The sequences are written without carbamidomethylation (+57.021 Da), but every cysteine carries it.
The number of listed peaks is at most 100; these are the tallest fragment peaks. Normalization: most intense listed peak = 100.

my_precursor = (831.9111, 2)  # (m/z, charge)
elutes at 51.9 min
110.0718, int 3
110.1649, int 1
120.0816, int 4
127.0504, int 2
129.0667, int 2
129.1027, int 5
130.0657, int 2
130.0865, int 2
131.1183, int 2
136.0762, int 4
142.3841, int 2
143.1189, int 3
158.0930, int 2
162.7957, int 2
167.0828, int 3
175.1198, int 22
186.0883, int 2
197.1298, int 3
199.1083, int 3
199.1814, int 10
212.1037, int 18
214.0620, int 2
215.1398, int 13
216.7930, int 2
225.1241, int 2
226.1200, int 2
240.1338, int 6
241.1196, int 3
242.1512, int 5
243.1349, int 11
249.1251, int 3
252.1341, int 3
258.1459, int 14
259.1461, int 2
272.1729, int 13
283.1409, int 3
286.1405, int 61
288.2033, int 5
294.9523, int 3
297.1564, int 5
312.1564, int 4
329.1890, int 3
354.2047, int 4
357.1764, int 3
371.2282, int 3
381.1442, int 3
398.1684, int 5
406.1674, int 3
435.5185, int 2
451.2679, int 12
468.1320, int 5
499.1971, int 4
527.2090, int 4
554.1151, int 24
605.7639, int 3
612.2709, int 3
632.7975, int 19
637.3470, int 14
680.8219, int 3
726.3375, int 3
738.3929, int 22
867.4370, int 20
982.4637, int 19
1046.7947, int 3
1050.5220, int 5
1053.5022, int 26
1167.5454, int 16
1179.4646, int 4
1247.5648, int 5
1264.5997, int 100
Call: GDILPNADETWYLR
Reliability: near certain, 99%
Modified residues: none
Precursor error: +1.6 ppm
Explained intensity: 66%
Cleavages seen: 11 of 13
Source protein: Antigen-presenting glycoprotein CD1d (CD1D, P15813)
Protein positions: 251-264
Protein's organism: Homo sapiens
Neutral mass: 1661.808 Da
Order not fixed by the main ion series: G1-I3
Marked peaks: 136.0762 [immonium Y], 158.0930 [y1-NH3], 175.1198 [y1], 186.0883 [int NA], 212.1037 [int PN], 258.1459 [a3], 283.1409 [int PNA], 286.1405 [b3], 288.2033 [y2], 398.1684 [int PNAD], 451.2679 [y3], 527.2090 [int PNADE], 632.7975 [y10++], 637.3470 [y4], 738.3929 [y5], 867.4370 [y6], 982.4637 [y7], 1053.5022 [y8], 1167.5454 [y9], 1247.5648 [y10-NH3], 1264.5997 [y10]

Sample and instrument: Derived from Homo sapiens. How were the ions fragmented? By HCD.